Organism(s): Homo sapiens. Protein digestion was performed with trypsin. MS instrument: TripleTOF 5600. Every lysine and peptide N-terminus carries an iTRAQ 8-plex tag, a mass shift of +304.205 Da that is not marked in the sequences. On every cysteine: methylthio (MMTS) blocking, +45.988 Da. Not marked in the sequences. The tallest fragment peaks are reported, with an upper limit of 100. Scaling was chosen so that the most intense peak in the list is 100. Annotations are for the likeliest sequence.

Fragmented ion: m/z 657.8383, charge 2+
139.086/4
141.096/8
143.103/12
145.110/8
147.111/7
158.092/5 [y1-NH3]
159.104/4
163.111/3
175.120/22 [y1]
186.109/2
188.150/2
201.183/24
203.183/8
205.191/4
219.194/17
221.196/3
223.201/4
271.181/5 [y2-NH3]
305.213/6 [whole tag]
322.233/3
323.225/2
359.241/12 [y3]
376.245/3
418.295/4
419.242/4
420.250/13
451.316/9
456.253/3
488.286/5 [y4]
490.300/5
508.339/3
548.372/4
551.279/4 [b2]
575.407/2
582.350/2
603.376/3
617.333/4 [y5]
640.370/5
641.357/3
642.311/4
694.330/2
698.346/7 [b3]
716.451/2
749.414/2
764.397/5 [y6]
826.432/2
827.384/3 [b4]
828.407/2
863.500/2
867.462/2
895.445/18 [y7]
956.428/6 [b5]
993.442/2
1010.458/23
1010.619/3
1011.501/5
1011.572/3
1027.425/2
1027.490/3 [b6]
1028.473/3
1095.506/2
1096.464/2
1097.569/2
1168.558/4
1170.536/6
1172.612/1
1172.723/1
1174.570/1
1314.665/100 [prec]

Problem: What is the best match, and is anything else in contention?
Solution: DMFEEALR, probability 99%

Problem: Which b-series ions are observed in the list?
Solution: b2, b3, b4, b5 and b6.

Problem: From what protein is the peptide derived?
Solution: DNA replication licensing factor MCM4 (MCM4, P33991), residues 838 to 845.

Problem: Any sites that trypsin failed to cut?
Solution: It has none.

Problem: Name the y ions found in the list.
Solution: y1, y3, y4, y5, y6 and y7.